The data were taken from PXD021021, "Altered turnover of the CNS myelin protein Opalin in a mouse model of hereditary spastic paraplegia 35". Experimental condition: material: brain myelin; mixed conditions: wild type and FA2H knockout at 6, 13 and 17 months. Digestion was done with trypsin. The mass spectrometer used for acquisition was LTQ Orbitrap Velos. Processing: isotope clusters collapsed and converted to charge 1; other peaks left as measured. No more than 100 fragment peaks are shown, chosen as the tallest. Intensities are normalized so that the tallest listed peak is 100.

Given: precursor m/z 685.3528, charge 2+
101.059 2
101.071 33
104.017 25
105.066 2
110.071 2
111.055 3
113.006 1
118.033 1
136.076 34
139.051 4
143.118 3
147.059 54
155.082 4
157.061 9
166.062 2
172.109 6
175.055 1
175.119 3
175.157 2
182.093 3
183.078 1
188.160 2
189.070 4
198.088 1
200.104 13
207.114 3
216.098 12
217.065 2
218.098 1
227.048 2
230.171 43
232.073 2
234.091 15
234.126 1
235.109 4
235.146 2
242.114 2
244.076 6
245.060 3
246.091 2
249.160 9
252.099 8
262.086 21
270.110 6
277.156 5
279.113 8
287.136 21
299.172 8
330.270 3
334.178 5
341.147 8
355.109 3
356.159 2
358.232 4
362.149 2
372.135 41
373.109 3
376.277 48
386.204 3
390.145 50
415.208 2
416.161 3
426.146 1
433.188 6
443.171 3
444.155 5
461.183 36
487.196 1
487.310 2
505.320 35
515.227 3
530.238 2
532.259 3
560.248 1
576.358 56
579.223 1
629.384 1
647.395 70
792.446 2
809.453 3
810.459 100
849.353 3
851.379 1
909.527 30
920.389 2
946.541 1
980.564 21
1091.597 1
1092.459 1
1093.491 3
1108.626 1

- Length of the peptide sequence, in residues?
  Residues: 10.

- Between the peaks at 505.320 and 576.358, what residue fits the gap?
  The gap amounts to 71.038; the matching residue is alanine (A) at residue mass 71.037.

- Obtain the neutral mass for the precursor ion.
  1368.691 Da, the result of (m/z minus 1.00728) times 2.

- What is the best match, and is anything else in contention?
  {"C[Propionamide]SQAVYAAEK[TMT6plex]": "99%"}

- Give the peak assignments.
  101.071,Q immonium
136.076,Y immonium
147.059,a1
172.109,internal QA-CO
198.088,internal SQ-H2O
200.104,internal QA
207.114,internal YA-CO
216.098,internal SQ
230.171,tag ion
234.091,a2
235.109,internal YA
244.076,b2-H2O
262.086,b2
287.136,internal SQA
299.172,internal QAV
334.178,internal AVY
362.149,a3
372.135,b3-H2O
376.277,y1
386.204,internal SQAV
390.145,b3
433.188,a4
443.171,b4-H2O
444.155,b4-NH3
461.183,b4
487.310,y2-H2O
505.320,y2
532.259,a5
560.248,b5
576.358,y3
629.384,y4-H2O
647.395,y4
792.446,y5-H2O
810.459,y5
909.527,y6
980.564,y7
1091.597,y8-NH3
1108.626,y8